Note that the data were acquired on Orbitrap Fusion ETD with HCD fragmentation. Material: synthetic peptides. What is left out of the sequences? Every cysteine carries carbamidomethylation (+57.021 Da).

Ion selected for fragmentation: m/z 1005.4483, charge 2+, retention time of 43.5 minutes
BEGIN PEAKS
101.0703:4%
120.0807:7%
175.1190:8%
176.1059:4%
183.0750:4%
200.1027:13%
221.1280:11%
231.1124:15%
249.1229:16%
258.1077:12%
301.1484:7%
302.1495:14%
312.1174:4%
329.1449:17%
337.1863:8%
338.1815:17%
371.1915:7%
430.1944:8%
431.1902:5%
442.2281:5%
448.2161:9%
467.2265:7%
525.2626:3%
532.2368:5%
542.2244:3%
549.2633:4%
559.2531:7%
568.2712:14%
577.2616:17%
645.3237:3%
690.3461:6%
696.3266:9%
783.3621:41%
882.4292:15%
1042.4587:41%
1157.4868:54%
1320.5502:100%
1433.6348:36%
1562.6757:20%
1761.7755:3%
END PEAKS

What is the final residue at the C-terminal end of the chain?
Residue: arginine (R).

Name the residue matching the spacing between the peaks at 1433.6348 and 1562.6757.
The residue mass of glutamate (E) is 129.0426, which matches the gap of 129.0409.

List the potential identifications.
FTAQEIYDCVSQTEYR - 0.99

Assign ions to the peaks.
175.1190 (y1), 338.1815 (y2), 467.2265 (y3), 568.2712 (y4), 696.3266 (y5), 783.3621 (y6), 882.4292 (y7), 1042.4587 (y8), 1157.4868 (y9), 1320.5502 (y10), 1433.6348 (y11), 1562.6757 (y12), 1761.7755 (y14), 249.1229 (b2), 448.2161 (b4), 577.2616 (b5), 690.3461 (b6), 231.1124 (b2-H2O), 302.1495 (b3-H2O), 431.1902 (b4-NH3), 559.2531 (b5-H2O), 221.1280 (a2), 549.2633 (a5), 200.1027 (int AQ), 258.1077 (int QE), 301.1484 (int TAQ), 329.1449 (int AQE), 371.1915 (int QEI), 430.1944 (int TAQE), 442.2281 (int AQEI), 101.0703 (imm(Q)), 120.0807 (imm(F))